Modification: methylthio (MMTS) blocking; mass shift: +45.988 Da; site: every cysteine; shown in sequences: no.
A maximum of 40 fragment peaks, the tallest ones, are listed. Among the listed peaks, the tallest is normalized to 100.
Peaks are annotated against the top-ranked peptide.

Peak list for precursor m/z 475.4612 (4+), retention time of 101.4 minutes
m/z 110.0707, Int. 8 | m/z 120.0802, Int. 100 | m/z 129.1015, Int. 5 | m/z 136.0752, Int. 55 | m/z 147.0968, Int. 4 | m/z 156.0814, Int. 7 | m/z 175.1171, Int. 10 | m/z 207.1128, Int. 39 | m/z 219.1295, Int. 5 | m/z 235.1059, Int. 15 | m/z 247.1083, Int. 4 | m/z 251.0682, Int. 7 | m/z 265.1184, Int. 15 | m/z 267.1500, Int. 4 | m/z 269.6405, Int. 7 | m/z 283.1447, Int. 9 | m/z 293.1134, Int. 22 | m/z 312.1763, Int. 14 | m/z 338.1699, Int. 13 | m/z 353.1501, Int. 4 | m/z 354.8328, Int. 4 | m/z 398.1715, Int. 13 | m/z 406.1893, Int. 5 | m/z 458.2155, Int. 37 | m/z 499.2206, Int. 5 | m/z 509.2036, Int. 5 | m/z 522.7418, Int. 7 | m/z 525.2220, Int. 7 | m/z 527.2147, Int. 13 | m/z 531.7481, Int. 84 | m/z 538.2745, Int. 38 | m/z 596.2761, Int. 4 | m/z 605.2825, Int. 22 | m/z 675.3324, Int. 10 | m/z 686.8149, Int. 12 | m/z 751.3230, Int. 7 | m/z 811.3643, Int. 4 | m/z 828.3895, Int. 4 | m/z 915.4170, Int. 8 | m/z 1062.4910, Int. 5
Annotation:
y1 +R: 175.1171
y2 +H: 312.1763
y4 +PE: 538.2745
y4^2: 269.6405
y5 +H: 675.3324
y5^2: 338.1699
y6 +H(ox): 828.3895
y7 +S: 915.4170
y7^2: 458.2155
y8 +F: 1062.4910
y8^2: 531.7481
y8^3: 354.8328
y9^2 +F: 605.2825
y10^2 +Y: 686.8149
b2 +SF: 235.1059
b3 +Y: 398.1715
b4 +E: 527.2147
y6-NH3: 811.3643
y6-NH3^2: 406.1893
y8-H2O^2: 522.7418
y9-H2O^2: 596.2761
b4-H2O: 509.2036
a2: 207.1128
a4: 499.2206
internal YE-CO: 265.1184
internal YE: 293.1134
internal FSH(ox)H: 525.2220
H immonium: 110.0707
F immonium: 120.0802
Y immonium: 136.0752
Likeliest peptide: SFYEYFFSH(ox)HPEHR (confidence 0.90)
Formula: C90H111N23O24
Cleavages seen: 11 of 13
Protein match: Myoglobin-1 (myb-1, G3C8V8)
Position in protein: 49-62
Neutral mass: 1897.816 Da
Residues the ladder does not order: S1-F2, P11-E12

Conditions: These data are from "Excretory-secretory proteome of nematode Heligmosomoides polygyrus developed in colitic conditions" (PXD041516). The sample is from Heligmosomoides polygyrus bakeri. Sample conditions: material: excretory-secretory products; time: L4 stage (6 days post infection). Proteins were digested with trypsin. Instrument = LTQ Orbitrap Elite.